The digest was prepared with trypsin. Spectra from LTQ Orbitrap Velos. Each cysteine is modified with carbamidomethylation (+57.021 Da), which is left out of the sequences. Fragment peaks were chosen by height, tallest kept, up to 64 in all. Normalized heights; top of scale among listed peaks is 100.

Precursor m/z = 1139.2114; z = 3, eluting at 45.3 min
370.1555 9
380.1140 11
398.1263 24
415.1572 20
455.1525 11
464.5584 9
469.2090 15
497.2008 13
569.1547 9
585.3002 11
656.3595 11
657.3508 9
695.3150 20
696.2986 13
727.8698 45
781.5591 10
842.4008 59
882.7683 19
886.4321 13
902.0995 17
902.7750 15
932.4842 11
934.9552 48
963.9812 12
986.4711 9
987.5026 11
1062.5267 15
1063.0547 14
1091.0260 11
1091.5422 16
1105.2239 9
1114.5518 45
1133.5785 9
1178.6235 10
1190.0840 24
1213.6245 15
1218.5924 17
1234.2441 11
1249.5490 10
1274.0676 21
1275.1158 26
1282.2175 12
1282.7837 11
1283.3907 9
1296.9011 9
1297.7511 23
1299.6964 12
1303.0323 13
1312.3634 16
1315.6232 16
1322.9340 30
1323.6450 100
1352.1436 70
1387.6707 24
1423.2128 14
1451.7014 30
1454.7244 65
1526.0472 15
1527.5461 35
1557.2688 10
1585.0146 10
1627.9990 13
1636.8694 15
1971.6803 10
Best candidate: no reliable match
Precursor neutral mass: 3414.612 Da